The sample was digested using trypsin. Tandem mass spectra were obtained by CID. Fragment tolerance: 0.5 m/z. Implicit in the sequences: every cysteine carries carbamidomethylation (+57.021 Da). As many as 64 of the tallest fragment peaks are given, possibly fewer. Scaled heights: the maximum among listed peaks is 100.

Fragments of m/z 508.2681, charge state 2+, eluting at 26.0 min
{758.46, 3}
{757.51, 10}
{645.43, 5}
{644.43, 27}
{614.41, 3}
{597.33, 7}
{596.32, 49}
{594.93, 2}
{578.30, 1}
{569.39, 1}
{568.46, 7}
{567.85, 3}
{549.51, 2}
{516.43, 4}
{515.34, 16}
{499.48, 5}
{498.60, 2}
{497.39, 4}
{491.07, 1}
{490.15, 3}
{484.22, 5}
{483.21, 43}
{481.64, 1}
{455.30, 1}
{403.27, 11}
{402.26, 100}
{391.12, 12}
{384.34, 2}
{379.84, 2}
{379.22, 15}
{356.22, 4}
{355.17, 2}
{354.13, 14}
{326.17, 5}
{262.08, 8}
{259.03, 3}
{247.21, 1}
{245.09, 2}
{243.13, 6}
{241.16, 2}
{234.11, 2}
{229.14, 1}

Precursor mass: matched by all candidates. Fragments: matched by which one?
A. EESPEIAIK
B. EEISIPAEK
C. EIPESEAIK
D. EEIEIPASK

D, sequence EEIEIPASK.

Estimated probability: 99%
Peak assignments: y4 = 402.26, b5-H2O = 596.32, b4-H2O = 483.21, y6 = 644.43, y5 = 515.34, y7 2+ = 379.22, b3-H2O = 354.13, y4 isotope = 403.27, y7 = 757.51, b5-H2O isotope = 597.33, b4-H2O isotope = 484.22, y6 isotope = 645.43, precursor-H2O 2+ = 499.48, y5-H2O = 497.39, y5 isotope = 516.43, b5 = 614.41, b2 = 259.03, y7 isotope = 758.46, y2 = 234.11, b2-H2O = 241.16, b3-H2O isotope = 355.17